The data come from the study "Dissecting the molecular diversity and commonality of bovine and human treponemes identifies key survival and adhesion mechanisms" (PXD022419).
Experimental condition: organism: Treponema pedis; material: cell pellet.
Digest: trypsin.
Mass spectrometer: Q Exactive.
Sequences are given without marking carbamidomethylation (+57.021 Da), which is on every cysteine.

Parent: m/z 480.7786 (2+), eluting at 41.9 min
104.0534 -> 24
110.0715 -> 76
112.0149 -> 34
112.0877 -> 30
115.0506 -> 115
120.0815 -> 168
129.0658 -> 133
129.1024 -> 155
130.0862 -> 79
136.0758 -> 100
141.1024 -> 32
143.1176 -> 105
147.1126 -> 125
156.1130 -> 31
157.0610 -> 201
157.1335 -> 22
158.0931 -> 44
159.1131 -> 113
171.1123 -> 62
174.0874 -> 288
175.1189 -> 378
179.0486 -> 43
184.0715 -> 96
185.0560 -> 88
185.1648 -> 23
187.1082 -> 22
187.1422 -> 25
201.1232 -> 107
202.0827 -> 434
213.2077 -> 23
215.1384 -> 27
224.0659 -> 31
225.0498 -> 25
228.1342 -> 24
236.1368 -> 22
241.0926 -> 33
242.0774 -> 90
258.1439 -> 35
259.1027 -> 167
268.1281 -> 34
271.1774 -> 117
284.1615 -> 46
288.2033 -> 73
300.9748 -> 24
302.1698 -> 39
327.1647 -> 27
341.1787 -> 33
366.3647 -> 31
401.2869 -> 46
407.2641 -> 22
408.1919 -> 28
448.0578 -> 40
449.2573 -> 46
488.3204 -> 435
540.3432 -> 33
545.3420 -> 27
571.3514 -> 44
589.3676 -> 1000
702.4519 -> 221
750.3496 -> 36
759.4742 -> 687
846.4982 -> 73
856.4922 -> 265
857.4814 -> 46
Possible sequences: {"NSGLTSLLR": "99%"}
Mods: none | Chemical formula: C40H73N13O14 | Calculated monoisotopic mass: 959.5400 Da | Error: +2.8 ppm | Bonds covered: 8 of 8 | Protein: Elongation factor G (TPE_1984, S6A120) | Measured neutral mass: 959.543 Da | Residues whose order the peaks leave open: none
Marked peaks:
104.0534 -> 24 "n/a"
110.0715 -> 76 "n/a"
112.0149 -> 34 "n/a"
112.0877 -> 30 "immonium R-NH3"
115.0506 -> 115 "n/a"
120.0815 -> 168 "n/a"
129.0658 -> 133 "n/a"
129.1024 -> 155 "n/a"
130.0862 -> 79 "n/a"
136.0758 -> 100 "n/a"
141.1024 -> 32 "n/a"
143.1176 -> 105 "int. GL-CO"
147.1126 -> 125 "n/a"
156.1130 -> 31 "n/a"
157.0610 -> 201 "n/a"
157.1335 -> 22 "n/a"
158.0931 -> 44 "y(1)-NH3"
159.1131 -> 113 "n/a"
171.1123 -> 62 "int. GL"
174.0874 -> 288 "a(2)"
175.1189 -> 378 "y(1)"
179.0486 -> 43 "n/a"
184.0715 -> 96 "b(2)-H2O"
185.0560 -> 88 "b(2)-NH3"
185.1648 -> 23 "n/a"
187.1082 -> 22 "n/a"
187.1422 -> 25 "n/a"
201.1232 -> 107 "int. SL"
202.0827 -> 434 "b(2)"
213.2077 -> 23 "n/a"
215.1384 -> 27 "int. LT"
224.0659 -> 31 "n/a"
225.0498 -> 25 "n/a"
228.1342 -> 24 "n/a"
236.1368 -> 22 "n/a"
241.0926 -> 33 "b(3)-H2O"
242.0774 -> 90 "b(3)-NH3"
258.1439 -> 35 "int. SGL"
259.1027 -> 167 "b(3)"
268.1281 -> 34 "n/a"
271.1774 -> 117 "y(2)-NH3"
284.1615 -> 46 "int. LTS-H2O"
288.2033 -> 73 "y(2)"
300.9748 -> 24 "n/a"
302.1698 -> 39 "int. LTS"
327.1647 -> 27 "n/a"
341.1787 -> 33 "n/a"
366.3647 -> 31 "n/a"
401.2869 -> 46 "y(3)"
407.2641 -> 22 "n/a"
408.1919 -> 28 "n/a"
448.0578 -> 40 "n/a"
449.2573 -> 46 "n/a"
488.3204 -> 435 "y(4)"
540.3432 -> 33 "n/a"
545.3420 -> 27 "n/a"
571.3514 -> 44 "y(5)-H2O"
589.3676 -> 1000 "y(5)"
702.4519 -> 221 "y(6)"
750.3496 -> 36 "n/a"
759.4742 -> 687 "y(7)"
846.4982 -> 73 "y(8)"
856.4922 -> 265 "n/a"
857.4814 -> 46 "n/a"